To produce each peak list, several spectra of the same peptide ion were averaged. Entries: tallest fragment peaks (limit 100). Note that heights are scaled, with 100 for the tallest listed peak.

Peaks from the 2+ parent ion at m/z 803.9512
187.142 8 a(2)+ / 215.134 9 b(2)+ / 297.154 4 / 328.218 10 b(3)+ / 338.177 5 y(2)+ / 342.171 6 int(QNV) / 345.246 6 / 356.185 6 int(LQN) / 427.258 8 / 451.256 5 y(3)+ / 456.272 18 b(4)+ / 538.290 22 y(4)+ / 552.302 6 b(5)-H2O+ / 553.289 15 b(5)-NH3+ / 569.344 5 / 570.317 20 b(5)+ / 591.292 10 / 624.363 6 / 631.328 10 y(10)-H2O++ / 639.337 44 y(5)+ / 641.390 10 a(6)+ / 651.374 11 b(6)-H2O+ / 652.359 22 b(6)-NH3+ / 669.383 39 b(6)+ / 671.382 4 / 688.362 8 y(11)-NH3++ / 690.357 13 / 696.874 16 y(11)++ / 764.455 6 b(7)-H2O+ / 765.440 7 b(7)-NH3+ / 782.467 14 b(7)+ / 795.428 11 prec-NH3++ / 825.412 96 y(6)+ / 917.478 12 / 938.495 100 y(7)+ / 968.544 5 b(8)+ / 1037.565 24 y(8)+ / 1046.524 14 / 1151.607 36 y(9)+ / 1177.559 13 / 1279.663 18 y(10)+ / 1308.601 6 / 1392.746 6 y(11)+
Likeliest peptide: TLLQNVIWTSLYR (99%)
Modified residues: none
Theoretical neutral mass: 1605.8879 Da
Bonds covered: 10 of 12

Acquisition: Organism(s): Zea mays. Note that fragmentation was by CID.